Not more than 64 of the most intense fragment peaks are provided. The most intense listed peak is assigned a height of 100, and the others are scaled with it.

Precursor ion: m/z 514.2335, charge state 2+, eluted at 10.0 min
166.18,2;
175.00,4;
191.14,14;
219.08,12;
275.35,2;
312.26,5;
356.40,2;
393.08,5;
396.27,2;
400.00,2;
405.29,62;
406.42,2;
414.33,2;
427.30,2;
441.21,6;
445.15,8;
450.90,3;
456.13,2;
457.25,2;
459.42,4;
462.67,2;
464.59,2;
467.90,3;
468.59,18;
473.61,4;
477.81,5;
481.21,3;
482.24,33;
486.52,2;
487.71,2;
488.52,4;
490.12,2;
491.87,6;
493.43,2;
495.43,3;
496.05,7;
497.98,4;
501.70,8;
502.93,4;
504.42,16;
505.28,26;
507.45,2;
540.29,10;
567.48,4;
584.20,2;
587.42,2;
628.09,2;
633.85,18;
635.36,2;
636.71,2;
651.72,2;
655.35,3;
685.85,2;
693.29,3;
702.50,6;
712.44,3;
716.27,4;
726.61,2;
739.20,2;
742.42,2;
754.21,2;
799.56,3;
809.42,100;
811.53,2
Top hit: M(ox)APGDVEHR - 99%
Molecular formula: C41H66N14O15S
Monoisotopic mass: 1026.4553 Da
Precursor mass error: -2.8 ppm
Intensity explained: 51%
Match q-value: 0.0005
Source protein: Sodium-dependent phosphate transporter 1 (Slc20a1, Q61609)
Location: 291-299
Order not shown by the fragments: M1-A2, P3-G4, H8-R9
Fragment ions: {"191.14": "a2", "219.08": "b2", "312.26": "y2", "405.29": "y7++", "441.21": "y3", "505.28": "p-H2O++", "540.29": "y4", "655.35": "y5", "716.27": "b7", "809.42": "y7"}

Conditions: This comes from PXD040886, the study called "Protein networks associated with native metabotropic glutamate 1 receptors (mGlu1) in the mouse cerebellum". Sample organism: Mus musculus. Digested with trypsin. Tandem mass spectra were obtained on LTQ Orbitrap by means of CID fragmentation. Fragment masses are of low resolution, good to about 0.5 m/z.